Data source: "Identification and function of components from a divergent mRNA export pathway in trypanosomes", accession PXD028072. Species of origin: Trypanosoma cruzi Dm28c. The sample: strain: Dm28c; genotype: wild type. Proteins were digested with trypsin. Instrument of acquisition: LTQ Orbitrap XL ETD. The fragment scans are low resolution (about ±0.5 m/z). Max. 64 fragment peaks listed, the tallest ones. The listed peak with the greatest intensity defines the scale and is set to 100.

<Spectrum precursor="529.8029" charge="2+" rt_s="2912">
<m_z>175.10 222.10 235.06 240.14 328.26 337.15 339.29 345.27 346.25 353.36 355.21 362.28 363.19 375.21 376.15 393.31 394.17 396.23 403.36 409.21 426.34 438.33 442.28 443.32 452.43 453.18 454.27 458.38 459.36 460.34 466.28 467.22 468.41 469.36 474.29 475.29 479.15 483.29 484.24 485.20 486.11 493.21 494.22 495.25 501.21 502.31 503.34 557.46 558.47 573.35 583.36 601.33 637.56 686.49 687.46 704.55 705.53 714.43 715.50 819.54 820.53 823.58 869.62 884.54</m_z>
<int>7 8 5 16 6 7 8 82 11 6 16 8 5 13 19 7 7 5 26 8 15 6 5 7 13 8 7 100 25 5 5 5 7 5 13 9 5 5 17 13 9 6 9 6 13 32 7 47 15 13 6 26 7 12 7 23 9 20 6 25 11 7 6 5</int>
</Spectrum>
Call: [Gln->pyro-Glu]-QKDFVIGIR
Assignment confidence: 0.99
Elemental formula: C49H79N13O13
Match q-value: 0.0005
Observed mass: 1057.591 Da
Labelled peaks: 175.10: y1 | 222.10: b2-H2O | 240.14: b2 | 328.26: y3-NH3 | 337.15: b3-H2O | 345.27: y3 | 355.21: b3 | 458.38: y4 | 459.36: y4 13C | 474.29: a4 or y8++ | 484.24: b4-H2O | 502.31: b4 | 503.34: b4 13C | 557.46: y5 | 558.47: y5 13C | 573.35: a5 | 583.36: b5-H2O | 601.33: b5 | 686.49: a6 or y6-H2O | 704.55: y6 | 705.53: y6 13C | 714.43: b6 | 715.50: b6 13C | 819.54: y7 | 820.53: y7 13C | 884.54: b8